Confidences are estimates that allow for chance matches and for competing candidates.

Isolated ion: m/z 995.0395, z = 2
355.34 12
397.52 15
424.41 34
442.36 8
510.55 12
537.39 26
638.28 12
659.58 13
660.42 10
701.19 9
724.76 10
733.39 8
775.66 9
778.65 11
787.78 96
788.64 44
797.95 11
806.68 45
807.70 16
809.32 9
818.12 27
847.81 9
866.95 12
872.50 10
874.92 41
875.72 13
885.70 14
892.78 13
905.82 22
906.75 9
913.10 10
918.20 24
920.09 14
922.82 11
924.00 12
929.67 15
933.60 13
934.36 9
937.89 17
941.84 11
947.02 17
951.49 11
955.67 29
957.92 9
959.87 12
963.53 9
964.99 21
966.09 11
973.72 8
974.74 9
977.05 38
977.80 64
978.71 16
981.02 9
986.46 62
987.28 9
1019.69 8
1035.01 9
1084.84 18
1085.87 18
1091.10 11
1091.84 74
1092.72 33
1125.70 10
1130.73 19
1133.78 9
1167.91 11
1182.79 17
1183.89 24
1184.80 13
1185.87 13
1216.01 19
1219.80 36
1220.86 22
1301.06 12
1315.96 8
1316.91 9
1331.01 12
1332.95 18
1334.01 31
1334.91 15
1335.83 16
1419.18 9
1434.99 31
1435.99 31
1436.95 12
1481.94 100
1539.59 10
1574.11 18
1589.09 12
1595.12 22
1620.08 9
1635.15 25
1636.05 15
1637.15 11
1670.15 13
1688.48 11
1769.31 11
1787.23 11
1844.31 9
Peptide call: [Formyl]-NVLSLTNKGEVFNELVGK
Confidence in the match: highly likely, 85%
Other contenders: none in contention
Formula: C88H145N23O29
Theoretical neutral mass: 1988.0579 Da
Matched intensity: 43%
Backbone bonds with an ion: 12 of 17
Protein: Integrin beta-1 (ITGB1, P05556)
Protein positions: 221-238
Species: Homo sapiens
Measured neutral mass: 1988.064 Da
Order not shown by the fragments: N1-V2, N13-E14, L15-K18
Labelled peaks:
- 355.34: b3
- 424.41: b4-H2O
- 442.36: b4
- 659.58: y6
- 787.78: b14++
- 806.68: y7
- 807.70: y7 M+1
- 874.92: y16++
- 905.82: y8
- 906.75: y8 M+1
- 955.67: b9
- 986.46: precursor-H2O++
- 1084.84: b10
- 1091.84: y10
- 1092.72: y10 M+1
- 1183.89: b11
- 1184.80: b11 M+1
- 1219.80: y11
- 1220.86: y11 M+1
- 1315.96: y12-H2O
- 1316.91: y12-NH3
- 1331.01: b12
- 1334.01: y12
- 1334.91: y12 M+1
- 1434.99: y13
- 1435.99: y13 M+1
- 1574.11: b14
- 1635.15: y15
- 1636.05: y15 M+1
- 1670.15: b15-NH3

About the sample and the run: The analysed material came from Homo sapiens. Digestion enzyme: trypsin. Note that fragmentation was by CID. Fragments were measured at unit resolution, so match them within 0.5 m/z.